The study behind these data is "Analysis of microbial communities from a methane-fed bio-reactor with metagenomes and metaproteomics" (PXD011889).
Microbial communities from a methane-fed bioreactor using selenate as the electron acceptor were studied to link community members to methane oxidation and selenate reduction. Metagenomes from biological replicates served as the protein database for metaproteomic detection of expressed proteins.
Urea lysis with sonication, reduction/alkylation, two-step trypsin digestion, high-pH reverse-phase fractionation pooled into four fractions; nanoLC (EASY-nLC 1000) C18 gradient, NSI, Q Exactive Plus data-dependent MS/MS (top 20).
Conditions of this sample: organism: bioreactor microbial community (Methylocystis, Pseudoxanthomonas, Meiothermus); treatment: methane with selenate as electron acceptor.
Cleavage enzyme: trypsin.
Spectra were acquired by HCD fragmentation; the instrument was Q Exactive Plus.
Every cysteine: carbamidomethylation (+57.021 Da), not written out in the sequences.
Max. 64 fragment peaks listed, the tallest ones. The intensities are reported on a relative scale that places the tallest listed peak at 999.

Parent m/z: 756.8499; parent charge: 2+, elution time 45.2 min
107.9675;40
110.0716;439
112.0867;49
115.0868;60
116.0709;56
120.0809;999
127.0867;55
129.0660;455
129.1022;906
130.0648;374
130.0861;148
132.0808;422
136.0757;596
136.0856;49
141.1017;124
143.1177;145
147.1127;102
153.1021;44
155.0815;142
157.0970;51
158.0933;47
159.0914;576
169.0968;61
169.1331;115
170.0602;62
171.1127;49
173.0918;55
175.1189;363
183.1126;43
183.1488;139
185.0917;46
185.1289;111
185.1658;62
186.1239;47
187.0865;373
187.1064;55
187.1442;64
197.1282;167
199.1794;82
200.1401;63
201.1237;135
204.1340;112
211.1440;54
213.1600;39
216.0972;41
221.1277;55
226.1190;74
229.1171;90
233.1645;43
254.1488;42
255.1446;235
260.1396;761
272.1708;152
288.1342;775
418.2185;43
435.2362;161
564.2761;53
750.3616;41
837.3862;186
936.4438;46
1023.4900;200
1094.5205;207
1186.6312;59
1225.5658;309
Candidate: TWMASVSWEYPR, probability 99%
Theoretical neutral mass: 1511.6867 Da
Cleavages seen: 10 of 11
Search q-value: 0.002
Peak annotations: 112.09 immonium R-NH3, 136.08 immonium Y, 158.09 y1-NH3, 159.09 immonium W, 169.10 internal SV-H2O, 175.12 y1, 187.11 internal SV, 255.14 y2-NH3, 260.14 a2, 272.17 y2, 288.13 b2, 435.24 y3, 564.28 y4, 750.36 y5, 837.39 y6, 936.44 y7, 1023.49 y8, 1094.52 y9, 1225.57 y10